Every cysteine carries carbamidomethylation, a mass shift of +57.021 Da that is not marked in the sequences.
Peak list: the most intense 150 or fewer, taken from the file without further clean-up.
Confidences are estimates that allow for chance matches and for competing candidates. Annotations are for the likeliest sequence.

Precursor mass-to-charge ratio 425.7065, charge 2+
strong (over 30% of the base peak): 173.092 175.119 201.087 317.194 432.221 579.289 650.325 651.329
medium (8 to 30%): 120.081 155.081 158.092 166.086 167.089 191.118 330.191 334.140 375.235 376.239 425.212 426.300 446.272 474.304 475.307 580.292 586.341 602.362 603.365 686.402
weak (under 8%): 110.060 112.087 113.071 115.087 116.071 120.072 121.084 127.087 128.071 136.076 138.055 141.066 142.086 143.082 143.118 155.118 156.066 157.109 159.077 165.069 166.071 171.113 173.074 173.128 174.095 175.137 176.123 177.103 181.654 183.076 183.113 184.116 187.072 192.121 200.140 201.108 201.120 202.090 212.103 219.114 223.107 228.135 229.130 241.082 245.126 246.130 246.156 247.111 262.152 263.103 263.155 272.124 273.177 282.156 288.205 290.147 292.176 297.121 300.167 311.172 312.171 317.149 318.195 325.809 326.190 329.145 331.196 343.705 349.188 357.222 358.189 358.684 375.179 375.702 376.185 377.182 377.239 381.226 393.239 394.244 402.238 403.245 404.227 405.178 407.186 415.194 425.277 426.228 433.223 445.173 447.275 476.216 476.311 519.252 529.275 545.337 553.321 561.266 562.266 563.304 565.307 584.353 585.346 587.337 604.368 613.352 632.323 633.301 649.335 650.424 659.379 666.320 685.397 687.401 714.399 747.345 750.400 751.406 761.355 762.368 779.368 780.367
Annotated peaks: 175.119 [y1 +R], 246.156 [y2 +A], 317.194 [y3 +A], 432.221 [y4 +D], 579.289 [y5 +F], 290.147 [y5^2], 650.325 [y6 +A], 779.368 [y7 +E], 201.087 [b2 +AE], 272.124 [b3 +A], 157.109 [y1-H2O], 158.092 [y1-NH3], 229.130 [y2-NH3], 300.167 [y3-NH3], 415.194 [y4-NH3], 633.301 [y6-NH3], 317.149 [y6-NH3^2], 761.355 [y7-H2O], 183.076 [b2-H2O], 173.092 [a2], 115.087 [internal AA-CO], 143.082 [internal AA], 159.077 [internal DA-CO], 187.072 [internal DA], 191.118 [internal AF-CO], 219.114 [internal AF], 263.103 [internal FD], 334.140 [internal AFD], 405.178 [internal AFDA], 112.087 [imm(R-NH3)], 120.081 [imm(F)], 121.084 [imm(F) 13C], 174.095 [a2 13C], 176.123 [y1 13C], 192.121 [internal AF-CO 13C], 202.090 [b2 13C], 318.195 [y3 13C], 433.223 [y4 13C], 580.292 [y5 13C], 651.329 [y6 13C], 780.367 [y7 13C]
Leading candidate: AEAFDAAR
Match confidence: very high
Mods: none | Calculated mass: 849.3981 Da | Precursor error: +0.4 ppm | Share of listed intensity explained: 58% | Bond coverage: 7 of 7 | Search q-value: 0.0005 | Organism: Mycobacterium tuberculosis | Neutral mass: 849.398 Da | Order not fixed by the main ion series: none

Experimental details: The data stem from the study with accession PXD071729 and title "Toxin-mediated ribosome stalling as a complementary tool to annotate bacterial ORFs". Organism of origin: Mycobacterium tuberculosis H37Rv. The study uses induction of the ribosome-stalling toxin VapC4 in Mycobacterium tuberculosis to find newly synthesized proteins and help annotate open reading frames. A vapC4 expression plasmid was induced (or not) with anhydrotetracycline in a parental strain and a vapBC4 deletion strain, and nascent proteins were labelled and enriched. The digestion used trypsin. Data were collected on Orbitrap Eclipse.